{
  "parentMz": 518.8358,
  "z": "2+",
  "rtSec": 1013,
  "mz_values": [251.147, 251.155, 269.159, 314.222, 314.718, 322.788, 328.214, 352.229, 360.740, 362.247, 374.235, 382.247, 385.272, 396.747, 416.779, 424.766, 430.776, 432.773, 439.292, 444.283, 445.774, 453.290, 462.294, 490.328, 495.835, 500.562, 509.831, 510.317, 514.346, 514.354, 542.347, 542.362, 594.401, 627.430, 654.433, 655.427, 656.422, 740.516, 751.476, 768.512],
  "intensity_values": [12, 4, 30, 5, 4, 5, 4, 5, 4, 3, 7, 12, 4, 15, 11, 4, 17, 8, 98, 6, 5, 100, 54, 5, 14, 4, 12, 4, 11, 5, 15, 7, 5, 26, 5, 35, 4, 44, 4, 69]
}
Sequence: RGTKVILHL, firm, 99%
Modified residues: none | Elemental formula: C47H85N15O11 | Share of listed intensity explained: 54% | Backbone bonds with an ion: 5 of 8 | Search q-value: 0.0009 | Measured neutral mass: 1035.657 Da | Order not shown by the fragments: R1-K4
Fragment ions:
269.159: y2
328.214: b6++
382.247: y3
444.283: b8-H2O++
453.290: b8++
509.831: parent-H2O++
514.346: a5
542.347: b5
594.401: y5
627.430: a6
655.427: b6
740.516: a7
768.512: b7

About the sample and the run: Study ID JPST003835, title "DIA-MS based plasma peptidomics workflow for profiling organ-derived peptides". The sample was obtained from Mus musculus. Recorded for this sample: material: plasma; extract: endogenous peptide extract. Enzyme: none (no digestion step). Instrument: timsTOF HT.